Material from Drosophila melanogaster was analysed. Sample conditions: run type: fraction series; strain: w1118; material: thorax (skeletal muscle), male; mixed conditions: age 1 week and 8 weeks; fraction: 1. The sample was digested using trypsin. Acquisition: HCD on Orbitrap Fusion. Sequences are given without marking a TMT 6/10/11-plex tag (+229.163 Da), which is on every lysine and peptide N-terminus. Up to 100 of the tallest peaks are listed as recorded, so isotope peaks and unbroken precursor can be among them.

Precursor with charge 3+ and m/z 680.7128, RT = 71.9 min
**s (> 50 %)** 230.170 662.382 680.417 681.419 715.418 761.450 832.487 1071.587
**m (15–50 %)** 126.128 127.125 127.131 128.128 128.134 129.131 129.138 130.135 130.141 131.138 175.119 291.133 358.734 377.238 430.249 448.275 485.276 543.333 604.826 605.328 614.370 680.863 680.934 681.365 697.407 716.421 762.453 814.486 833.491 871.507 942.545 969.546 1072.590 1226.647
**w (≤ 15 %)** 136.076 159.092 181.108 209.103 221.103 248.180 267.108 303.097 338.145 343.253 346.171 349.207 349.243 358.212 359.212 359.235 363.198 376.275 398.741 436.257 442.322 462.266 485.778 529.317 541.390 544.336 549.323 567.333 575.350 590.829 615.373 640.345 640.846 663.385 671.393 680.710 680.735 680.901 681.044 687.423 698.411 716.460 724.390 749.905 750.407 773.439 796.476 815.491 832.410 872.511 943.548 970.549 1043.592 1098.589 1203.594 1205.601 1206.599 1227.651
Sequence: EALATVGAEHAVSLVSTR (prob. 0.99)
Theoretical neutral mass: 2039.1214 Da
Precursor mass error: -2.4 ppm
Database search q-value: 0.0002
Protein: Delta-1-pyrroline-5-carboxylate synthase (P5CS, Q9VNW6)
Location: 508-525
Precursor neutral mass: 2039.117 Da
Order not fixed by the main ion series: S16-T17
Explained peaks:
y1 +R 175.12
y3 +ST 363.20
y4 +V 462.27
y5 +L 575.35
y6 +S 662.38
y7 +V 761.45
y8 +A 832.49
y9 +H 969.55
y9++ 485.28
y10 +E 1098.59
y12 +GA 1226.65
b1 +E 359.21
b2 +A 430.25
b3 +L 543.33
b4 +A 614.37
b5 +T 715.42
b6 +V 814.49
b7 +G 871.51
b8 +A 942.55
b9 +E 1071.59
b10++ +H 604.83
b11++ +A 640.35
y3-NH3 346.17
b5-H2O 697.41
b6-H2O 796.48
b13-H2O++ 724.39
a5 687.42
a9 1043.59
precursor+++ 680.71
internal HA-CO 181.11
internal HA 209.10
internal EH 267.11
internal AEH 338.15
whole tag 230.17
reporter 126.13
reporter 127.13
reporter 127.13
reporter 128.13
reporter 128.13
reporter 129.13
reporter 129.14
reporter 130.14
reporter 130.14
reporter 131.14
y9++ isotope 485.78
b3 isotope 544.34
b10++ isotope 605.33
b4 isotope 615.37
b11++ isotope 640.85
y6 isotope 663.39
b5-H2O isotope 698.41
b5 isotope 716.42
y7 isotope 762.45
b6 isotope 815.49
y8 isotope 833.49
b7 isotope 872.51
b8 isotope 943.55
y9 isotope 970.55
b9 isotope 1072.59
y12 isotope 1227.65